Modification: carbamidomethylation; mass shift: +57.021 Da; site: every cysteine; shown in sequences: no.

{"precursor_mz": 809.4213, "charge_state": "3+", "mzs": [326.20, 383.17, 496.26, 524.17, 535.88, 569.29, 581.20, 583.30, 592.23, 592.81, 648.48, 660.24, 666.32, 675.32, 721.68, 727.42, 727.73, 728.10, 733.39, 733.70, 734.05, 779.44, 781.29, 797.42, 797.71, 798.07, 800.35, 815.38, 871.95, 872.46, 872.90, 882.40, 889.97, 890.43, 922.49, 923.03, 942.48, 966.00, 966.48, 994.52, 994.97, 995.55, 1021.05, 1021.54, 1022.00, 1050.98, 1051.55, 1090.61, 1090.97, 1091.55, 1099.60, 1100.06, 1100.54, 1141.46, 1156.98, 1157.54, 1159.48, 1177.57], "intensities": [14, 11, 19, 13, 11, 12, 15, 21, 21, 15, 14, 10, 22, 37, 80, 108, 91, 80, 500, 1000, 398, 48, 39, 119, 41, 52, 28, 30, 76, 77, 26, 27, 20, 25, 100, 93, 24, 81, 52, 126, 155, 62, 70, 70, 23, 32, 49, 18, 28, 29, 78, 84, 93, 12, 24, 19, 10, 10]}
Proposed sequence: DLPLGSTLPSFDLPVGGGEGRWR
Assignment confidence: very likely, 90%
Modified residues: none
Chemical formula: C109H168N30O33
Precursor error: +1.3 ppm
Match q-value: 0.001
Protein's organism: Acidithiobacillus caldus
Precursor neutral mass: 2425.242 Da
Order not fixed by the main ion series: D1-L2, P9-D12, L13-P14, V15-R23
Marked peaks: 733.70 y21(3+), 994.97 y19(2+), 797.42 b8, 727.42 b14(2+), 922.49 y17(2+), 1100.06 y21(2+), 966.00 y18(2+), 871.95 y16(2+), 779.44 b8-H2O, 1050.98 y20(2+), 815.38 y15(2+), 800.35 y7-NH3, 666.32 b7-H2O, 592.23 y11(2+), 583.30 b6

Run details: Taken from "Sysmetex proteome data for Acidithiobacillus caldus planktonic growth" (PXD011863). Sample organism: Acidithiobacillus caldus. Sample conditions: material: planktonic cells. Proteolytic enzyme: trypsin. Source instrument: LTQ Orbitrap Elite. Fragment masses are of low resolution, good to about 0.5 m/z.